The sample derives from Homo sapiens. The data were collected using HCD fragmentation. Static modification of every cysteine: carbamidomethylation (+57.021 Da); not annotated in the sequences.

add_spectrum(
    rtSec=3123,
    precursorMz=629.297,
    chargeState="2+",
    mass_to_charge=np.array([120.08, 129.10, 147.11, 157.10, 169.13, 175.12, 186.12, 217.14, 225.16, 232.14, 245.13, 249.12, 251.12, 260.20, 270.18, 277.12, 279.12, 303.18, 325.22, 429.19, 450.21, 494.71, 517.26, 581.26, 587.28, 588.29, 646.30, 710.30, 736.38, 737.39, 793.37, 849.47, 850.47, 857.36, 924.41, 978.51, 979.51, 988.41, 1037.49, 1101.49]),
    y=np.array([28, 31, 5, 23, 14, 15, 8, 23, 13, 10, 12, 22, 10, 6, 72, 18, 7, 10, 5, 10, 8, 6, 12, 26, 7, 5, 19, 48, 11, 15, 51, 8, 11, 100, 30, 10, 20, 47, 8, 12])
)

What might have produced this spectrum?
GVLMFEMM[+15.9949]AGR - 95%

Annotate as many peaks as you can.
857.36  y7+
270.18  b3+
793.37  y7-CH4SO+
710.30  y6+
988.41  y8+
129.10  a2+
924.41  y8-CH4SO+
120.08  imm(F)
581.26  y5+
157.10  b2+
217.14  internal LM-CO
249.12  internal FE-CO
646.30  y6-CH4SO+
277.12  internal FE
175.12  y1+
245.13  internal LM
1101.49  y9+
517.26  y5-CH4SO+
303.18  y3+
232.14  y2+
429.19  y7++
251.12  internal MF-CO
1037.49  y9-CH4SO+
450.21  y4+
279.12  internal MF
494.71  y8++

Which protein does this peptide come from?
Protein kinase C iota type (PRKCI, P41743), residues 440 to 450 (not unique: other genes encoding it, 1).